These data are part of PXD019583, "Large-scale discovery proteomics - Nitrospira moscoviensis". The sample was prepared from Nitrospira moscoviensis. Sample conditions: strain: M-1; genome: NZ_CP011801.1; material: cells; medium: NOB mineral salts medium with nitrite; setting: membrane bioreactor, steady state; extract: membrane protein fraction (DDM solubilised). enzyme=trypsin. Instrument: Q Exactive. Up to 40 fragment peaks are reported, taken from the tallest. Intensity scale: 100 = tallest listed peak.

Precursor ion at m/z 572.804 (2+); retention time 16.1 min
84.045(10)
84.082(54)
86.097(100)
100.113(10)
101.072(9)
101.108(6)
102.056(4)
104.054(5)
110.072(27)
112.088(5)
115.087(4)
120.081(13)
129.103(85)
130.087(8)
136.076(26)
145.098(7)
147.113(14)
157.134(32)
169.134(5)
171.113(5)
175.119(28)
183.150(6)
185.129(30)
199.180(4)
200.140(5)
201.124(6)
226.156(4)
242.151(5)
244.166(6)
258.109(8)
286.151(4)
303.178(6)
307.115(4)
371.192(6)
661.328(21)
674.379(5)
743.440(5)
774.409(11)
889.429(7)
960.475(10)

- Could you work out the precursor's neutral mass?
  It comes to 1143.593 Da, via (m/z − 1.00728) × 2.

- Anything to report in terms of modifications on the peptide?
  None to report.

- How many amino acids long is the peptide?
  It has 11 residues.

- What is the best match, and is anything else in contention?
    LAADLSAAEQR, 0.99

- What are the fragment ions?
  175.119  y1+
303.178  y2+
661.328  y6+
774.409  y7+
960.475  y9+
185.129  b2+
371.192  b4+
286.151  y2-NH3+
157.134  a2+
201.124  int. LS
258.109  int. EQ
84.045  Imm-E-H2O
86.097  Imm-L/I
101.072  Imm-Q
102.056  Imm-E
112.088  Imm-R-NH3

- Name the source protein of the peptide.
  Putative Outer membrane protein, OmpA/MotB family (NITMOv2_0198, A0A0K2G6R5), residues 199 to 209.

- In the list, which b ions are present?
  b2 and b4.

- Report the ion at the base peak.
  Peak m/z 86.097 -> Imm-L/I: the immonium ion of leucine or isoleucine.

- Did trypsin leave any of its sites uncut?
  There are none.